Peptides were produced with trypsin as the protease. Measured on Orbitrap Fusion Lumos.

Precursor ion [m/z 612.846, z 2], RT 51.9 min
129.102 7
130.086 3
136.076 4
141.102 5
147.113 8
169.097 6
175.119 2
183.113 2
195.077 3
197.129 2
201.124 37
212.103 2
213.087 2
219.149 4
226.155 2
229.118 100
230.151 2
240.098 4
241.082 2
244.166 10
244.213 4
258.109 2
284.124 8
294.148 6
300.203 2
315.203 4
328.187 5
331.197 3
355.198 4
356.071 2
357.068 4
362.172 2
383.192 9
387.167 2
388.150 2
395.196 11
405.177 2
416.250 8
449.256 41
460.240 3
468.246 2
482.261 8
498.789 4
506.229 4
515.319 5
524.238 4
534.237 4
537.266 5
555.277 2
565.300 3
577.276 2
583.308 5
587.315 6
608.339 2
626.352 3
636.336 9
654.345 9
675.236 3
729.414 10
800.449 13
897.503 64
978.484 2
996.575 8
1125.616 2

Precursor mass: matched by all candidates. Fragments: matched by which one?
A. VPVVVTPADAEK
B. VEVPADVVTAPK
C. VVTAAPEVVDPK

Answer: B

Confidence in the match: very high, 99%
Fragment matches: 129.10 [y1-H2O], 130.09 [y1-NH3], 141.10 [internal PA-CO], 147.11 [y1], 169.10 [internal PA], 197.13 [internal VP], 201.12 [a2], 226.16 [y2-H2O], 229.12 [b2], 244.17 [y2], 284.12 [internal PAD], 315.20 [y3], 328.19 [b3], 383.19 [internal VPAD], 416.25 [y4], 449.26 [y9^2+], 482.26 [internal PADVV], 498.79 [y10^2+], 515.32 [y5], 583.31 [internal PADVVT], 729.41 [y7], 800.45 [y8], 897.50 [y9], 996.58 [y10], 1125.62 [y11]